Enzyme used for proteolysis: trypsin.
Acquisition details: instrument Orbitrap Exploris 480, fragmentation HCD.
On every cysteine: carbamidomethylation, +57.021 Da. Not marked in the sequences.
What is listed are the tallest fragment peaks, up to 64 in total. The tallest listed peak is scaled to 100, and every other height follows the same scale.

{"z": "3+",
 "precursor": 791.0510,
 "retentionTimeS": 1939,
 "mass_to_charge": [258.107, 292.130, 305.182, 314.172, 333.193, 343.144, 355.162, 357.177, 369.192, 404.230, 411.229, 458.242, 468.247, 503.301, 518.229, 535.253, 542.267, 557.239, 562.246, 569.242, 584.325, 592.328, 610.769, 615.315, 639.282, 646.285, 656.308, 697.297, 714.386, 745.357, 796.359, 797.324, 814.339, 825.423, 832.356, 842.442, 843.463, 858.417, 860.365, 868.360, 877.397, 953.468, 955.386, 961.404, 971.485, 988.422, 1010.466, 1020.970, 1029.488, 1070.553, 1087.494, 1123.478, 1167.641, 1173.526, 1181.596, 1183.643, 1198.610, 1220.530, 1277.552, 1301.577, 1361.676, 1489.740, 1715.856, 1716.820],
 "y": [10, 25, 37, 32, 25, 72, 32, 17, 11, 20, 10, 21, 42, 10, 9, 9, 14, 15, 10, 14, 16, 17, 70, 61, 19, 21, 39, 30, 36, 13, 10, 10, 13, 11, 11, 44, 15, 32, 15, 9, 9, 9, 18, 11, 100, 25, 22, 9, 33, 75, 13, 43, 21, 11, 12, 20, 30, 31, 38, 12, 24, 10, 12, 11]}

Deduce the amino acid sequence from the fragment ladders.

For the precursor at m/z 791.0510 in charge state 3+, the neutral mass is 2370.131 Da.

y series, reading in from the C-terminus, initial value water plus a proton (19.018):
y? 305.182: +286.164 = an unresolved gap
y? 468.247: +163.065 = Y
y? 615.315: +147.068 = F
y? 714.386: +99.071 = V
y? 842.442: +128.056 = Q
y? 971.485: +129.043 = E
y? 1070.553: +99.068 = V
y? 1198.610: +128.057 = Q
y? 1361.676: +163.066 = Y
y? 1489.740: +128.064 = Q
Mass difference, last y ion to MH+: 881.40 = an unresolved gap

b ions: N-terminus first, starting mass one proton (1.007):
b? 314.172: +313.165 = an unresolved gap
b? 411.229: +97.057 = P
b? 542.267: +131.038 = M
b? 656.308: +114.041 = N
b? 1010.466: +354.158 = an unresolved gap
b? 1173.526: +163.060 = Y
b? 1301.577: +128.051 = Q

Across the two ladders, b 656.308 to the complement of y 1489.740: 226.10 = possibly E + P (order not shown)

Combined: [313.165]PMN[226.10]QYQVEQVFY[286.164]. These steps give only the mass of each gap.

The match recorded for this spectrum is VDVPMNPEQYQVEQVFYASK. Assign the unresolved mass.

VDV accounts for the 313.165 gap (calc. 313.164).
PE accounts for the 226.10 gap (calc. 226.095).
ASK accounts for the 286.164 gap (calc. 286.164).
Its calculated mass is 2370.120 Da, and the precursor gives 2370.131.

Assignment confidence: confident
Assignments:
305.182  y3
468.247  y4
615.315  y5
714.386  y6
842.442  y7
971.485  y8
1070.553  y9
1198.610  y10
1361.676  y11
1489.740  y12
858.417  y14++
1029.488  y17++
314.172  b3
411.229  b4
542.267  b5
656.308  b6
1010.466  b9
1173.526  b10
1301.577  b11
825.423  y7-NH3
953.468  y8-H2O
1181.596  y10-NH3
1020.970  y17-NH3++
639.282  b6-NH3
258.107  internal EQ
292.130  internal QY
343.144  internal PMN
355.162  internal PEQ
357.177  internal QVE
518.229  internal PEQY
569.242  internal PMNPE
646.285  internal PEQYQ
697.297  internal PMNPEQ
745.357  internal PEQYQV
Likely co-fragmented peptide: ACEAEGLTFIGPPASAMDSMGEK, charge 3, m/z 790.35; its peaks: b8 832.356, y8 868.360, y9 955.386, y11 1123.478, y12 1220.530, y13 1277.552